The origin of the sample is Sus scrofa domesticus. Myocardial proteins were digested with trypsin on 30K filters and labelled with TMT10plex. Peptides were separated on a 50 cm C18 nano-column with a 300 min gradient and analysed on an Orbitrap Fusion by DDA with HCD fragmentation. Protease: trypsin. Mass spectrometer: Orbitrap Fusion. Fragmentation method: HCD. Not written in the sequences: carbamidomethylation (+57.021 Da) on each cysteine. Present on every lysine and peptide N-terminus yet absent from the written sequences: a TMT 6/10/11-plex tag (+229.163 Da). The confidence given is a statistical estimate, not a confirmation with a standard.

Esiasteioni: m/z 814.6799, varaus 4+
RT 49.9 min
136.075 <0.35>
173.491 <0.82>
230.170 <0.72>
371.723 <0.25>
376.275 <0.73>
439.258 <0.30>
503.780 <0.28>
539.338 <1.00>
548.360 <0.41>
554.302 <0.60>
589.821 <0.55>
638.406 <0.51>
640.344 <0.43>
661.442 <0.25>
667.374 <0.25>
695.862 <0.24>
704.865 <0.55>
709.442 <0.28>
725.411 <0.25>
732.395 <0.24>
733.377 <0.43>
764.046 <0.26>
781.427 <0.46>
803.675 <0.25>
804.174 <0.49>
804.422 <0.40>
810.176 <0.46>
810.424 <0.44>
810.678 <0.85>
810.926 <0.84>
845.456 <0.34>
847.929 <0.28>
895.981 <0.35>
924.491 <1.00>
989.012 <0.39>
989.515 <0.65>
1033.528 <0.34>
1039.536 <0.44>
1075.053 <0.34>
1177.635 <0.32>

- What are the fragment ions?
  - y1 +K, 376.28
- y2 +Y, 539.34
- y3 +V, 638.41
- y4 +A, 709.44
- y8, 1177.64
- y9++ +R, 667.37
- y11++ +VE, 781.43
- y12++ +Q, 845.46
- y13++ +T, 895.98
- y14++ +G, 924.49
- y15++ +E, 989.01
- y16++ +T, 1039.54
- y17++ +A, 1075.05
- b4++, 371.72
- b6++ +YT, 503.78
- b7++ +T, 554.30
- b8++ +A, 589.82
- b9++ +T, 640.34
- b10++ +E, 704.87
- b11++ +G, 733.38
- b13++ +TQ, 847.93
- b4-NH3, 725.41
- b6-NH3, 989.52
- b10-H2O++, 695.86
- prec-H2O++++, 810.18
- prec-NH3++++, 810.42
- imm. Y, 136.08
- tag ion, 230.17
- prec-NH3++++ iso1, 810.68
- prec-NH3++++ iso2, 810.93

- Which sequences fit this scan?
  VREQYTTATEGTQVERPENQAVYK
Posterior probability: 99%
Close rivals: nothing close

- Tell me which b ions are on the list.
  b4, b6, b7, b8, b9, b10, b11 and b13.

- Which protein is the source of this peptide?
  Gamma-sarcoglycan (SGCG, A0A8D0NH35), residues 20 to 43; it is shared, with other genes numbering 8.

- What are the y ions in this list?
  y1, y2, y3, y4, y8, y9, y11, y12, y13, y14, y15, y16 and y17.